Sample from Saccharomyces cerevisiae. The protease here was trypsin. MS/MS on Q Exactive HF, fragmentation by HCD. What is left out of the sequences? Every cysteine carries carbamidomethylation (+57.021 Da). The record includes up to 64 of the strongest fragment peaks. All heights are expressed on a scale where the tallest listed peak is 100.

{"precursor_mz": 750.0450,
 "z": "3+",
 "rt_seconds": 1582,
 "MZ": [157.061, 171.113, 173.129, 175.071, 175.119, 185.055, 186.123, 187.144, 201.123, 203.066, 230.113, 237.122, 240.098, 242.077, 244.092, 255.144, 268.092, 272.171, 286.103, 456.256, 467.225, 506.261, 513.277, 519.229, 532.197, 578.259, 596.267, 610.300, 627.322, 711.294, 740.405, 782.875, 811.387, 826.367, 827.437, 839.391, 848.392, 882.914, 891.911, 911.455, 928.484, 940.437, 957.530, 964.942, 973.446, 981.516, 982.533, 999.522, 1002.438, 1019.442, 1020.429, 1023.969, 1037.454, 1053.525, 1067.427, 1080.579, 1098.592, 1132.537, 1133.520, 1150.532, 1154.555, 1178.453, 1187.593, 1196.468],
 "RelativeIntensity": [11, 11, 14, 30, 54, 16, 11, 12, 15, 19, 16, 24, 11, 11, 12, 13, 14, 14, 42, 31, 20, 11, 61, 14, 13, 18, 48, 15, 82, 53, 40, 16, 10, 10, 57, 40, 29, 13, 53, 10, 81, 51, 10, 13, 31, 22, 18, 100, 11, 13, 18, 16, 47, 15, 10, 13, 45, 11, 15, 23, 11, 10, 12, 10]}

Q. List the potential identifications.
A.
  LGYTASSNNELVATSLNGPSPR [99%]

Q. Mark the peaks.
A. 175.119 y1, 272.171 y2, 456.256 y4, 513.277 y5, 627.322 y6, 740.405 y7, 827.437 y8, 928.484 y9, 999.522 y10, 1098.592 y11, 171.113 b2, 506.261 b5, 1037.454 b10, 1150.532 b11, 255.144 y2-17, 610.300 y6-17, 911.455 y9-17, 981.516 y10-18, 1080.579 y11-18, 1019.442 b10-18, 1020.429 b10-17, 1132.537 b11-18, 1133.520 b11-17, 157.061 int. SS-18, 173.129 int. SL-28, 175.071 int. SS, 201.123 int. SL, 244.092 int. NE

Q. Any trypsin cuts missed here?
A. No site was missed.

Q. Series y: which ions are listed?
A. y1, y2, y4, y5, y6, y7, y8, y9, y10 and y11.

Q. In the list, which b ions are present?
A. b2, b5, b10 and b11.

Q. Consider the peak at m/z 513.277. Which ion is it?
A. m/z 513.277 is identified as y5, representing the last 5 residues (GPSPR), charge 1+.